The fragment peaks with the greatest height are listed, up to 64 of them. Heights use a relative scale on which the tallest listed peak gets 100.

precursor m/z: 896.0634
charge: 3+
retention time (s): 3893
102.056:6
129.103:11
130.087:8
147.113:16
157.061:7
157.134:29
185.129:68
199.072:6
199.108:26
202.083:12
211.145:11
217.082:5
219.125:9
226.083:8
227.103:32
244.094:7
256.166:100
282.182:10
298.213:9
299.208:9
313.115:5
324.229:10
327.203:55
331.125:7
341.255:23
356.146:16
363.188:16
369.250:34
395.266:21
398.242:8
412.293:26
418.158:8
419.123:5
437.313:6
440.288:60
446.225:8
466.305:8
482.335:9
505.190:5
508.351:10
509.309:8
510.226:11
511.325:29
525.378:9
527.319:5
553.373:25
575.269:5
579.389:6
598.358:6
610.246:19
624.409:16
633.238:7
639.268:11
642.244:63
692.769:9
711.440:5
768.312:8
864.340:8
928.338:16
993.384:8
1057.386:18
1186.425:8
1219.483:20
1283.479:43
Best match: LAALALASSENSSSTPEEC[+57.0215]EEM[+15.9949]SEK, probability 0.99
Formula: C107H176N28O48S2; Monoisotopic mass: 2685.1633 Da; Precursor mass error: +1.9 ppm; Intensity explained: 84%; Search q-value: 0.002; From protein: Nucleolar protein 56 (NOP56, O00567); Location: 454-478; Precursor neutral mass: 2685.168 Da; Order taken from the database: L1-A2, S9-S14, S23-E24
Assignments: imm E (102.06); y1-H2O (129.10); y1-NH3 (130.09); y1 (147.11); a2 (157.13); b2 (185.13); SE-H2O internal (199.07); TP internal (199.11); NS internal (202.08); SE internal (217.08); EN-H2O internal (226.08); PE internal (227.10); EN internal (244.09); b3 (256.17); LAL internal (298.21); SEN-H2O internal (313.12); AALA internal (327.20); SEN internal (331.13); a4 (341.26); PEE internal (356.15); y3 (363.19); b4 (369.25); a5 (412.29); SSEN internal (418.16); EEC[+57.0215] internal (419.12); b5 (440.29); y4-CH4SO (446.23); y4 (510.23); a6 (525.38); b6 (553.37); y5-CH4SO (575.27); y10-CH4SO^2 (610.25); b7 (624.41); y10-H2O^2 (633.24); y5 (639.27); y10^2 (642.24); y11^2 (692.77); b8 (711.44); y6 (768.31); y7-CH4SO (864.34); y7 (928.34); y8-CH4SO (993.38); y8 (1057.39); y9 (1186.43); y10-CH4SO (1219.48); y10 (1283.48)

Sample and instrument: Species: Homo sapiens. Recorded for this sample: strain: U2OS; material: cells; treatment: MG132 (proteasome inhibitor); dose: 10 µM; time: 4 h; medium: DMEM with 10% fetal bovine serum; extract: diGly (K-ε-GG) antibody enrichment; fraction: pool P2. Digestion of the proteins employed trypsin. Recorded with HCD fragmentation (instrument: Q Exactive).